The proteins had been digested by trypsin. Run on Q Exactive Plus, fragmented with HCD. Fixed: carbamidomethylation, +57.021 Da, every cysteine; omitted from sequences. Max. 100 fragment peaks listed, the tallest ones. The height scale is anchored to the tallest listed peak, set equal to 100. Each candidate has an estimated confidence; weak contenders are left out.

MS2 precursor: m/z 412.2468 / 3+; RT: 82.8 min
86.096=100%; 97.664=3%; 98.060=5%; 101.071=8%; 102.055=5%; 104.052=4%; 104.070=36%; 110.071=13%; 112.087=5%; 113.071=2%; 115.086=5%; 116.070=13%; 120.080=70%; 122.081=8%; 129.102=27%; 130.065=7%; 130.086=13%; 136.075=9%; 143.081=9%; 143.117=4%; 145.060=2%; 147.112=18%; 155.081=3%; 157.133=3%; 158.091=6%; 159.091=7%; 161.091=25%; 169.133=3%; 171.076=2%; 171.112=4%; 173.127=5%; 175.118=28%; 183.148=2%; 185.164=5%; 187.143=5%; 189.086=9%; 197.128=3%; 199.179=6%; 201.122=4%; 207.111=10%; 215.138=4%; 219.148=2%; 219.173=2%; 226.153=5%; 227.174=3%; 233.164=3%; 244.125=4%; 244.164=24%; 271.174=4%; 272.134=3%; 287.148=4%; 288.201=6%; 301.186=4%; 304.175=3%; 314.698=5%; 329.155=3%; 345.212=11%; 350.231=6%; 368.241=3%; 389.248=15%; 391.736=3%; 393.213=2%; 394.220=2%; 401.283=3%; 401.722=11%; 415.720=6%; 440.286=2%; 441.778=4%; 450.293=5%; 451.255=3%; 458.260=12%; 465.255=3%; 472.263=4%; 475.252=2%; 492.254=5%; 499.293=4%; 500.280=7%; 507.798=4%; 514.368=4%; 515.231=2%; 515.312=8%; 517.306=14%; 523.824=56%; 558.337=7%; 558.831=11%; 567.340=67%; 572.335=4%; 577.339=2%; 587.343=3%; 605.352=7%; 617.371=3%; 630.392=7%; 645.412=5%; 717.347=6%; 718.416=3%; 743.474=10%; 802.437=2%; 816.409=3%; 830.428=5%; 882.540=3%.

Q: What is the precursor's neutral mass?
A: 1233.719 Da, i.e. (m/z − 1.00728) × 3.

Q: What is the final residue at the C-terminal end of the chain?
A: Arginine (R)

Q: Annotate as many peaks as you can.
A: 86.096 is imm L/I, 101.071 is imm Q, 112.087 is imm R-NH3, 120.080 is imm F, 158.091 is y1-NH3, 161.091 is a2, 171.076 is b2-H2O, 175.118 is y1, 187.143 is internal TL-CO, 189.086 is b2, 197.128 is internal TL-H2O, 199.179 is internal LL-CO, 215.138 is internal TL, 227.174 is internal LL, 271.174 is y2-NH3, 288.201 is y2, 304.175 is internal FR, 389.248 is y3, 441.778 is y7-NH3++, 450.293 is y7++, 492.254 is b4, 499.293 is y4-H2O, 500.280 is y4-NH3, 515.312 is y8-NH3++, 517.306 is y4, 523.824 is y8++, 558.337 is y9-H2O++, 558.831 is y9-NH3++, 567.340 is y9++, 630.392 is y5, 718.416 is b6, 743.474 is y6, 882.540 is y7-NH3

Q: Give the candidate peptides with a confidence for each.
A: TSFRLLQTLR, 99%

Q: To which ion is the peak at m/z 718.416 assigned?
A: Ion: b6. m/z: 718.416. Corresponds to the first 6 residues (TSFRLL), charge 1+.

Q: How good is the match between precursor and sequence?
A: The m/z should be 412.2471 in theory, so the error is -0.6 ppm.

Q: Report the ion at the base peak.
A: The peak at m/z 86.096 is assigned to imm L/I, which represents the immonium ion of leucine or isoleucine.

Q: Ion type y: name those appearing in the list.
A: y1, y2, y3, y4, y5, y6, y7, y8 and y9.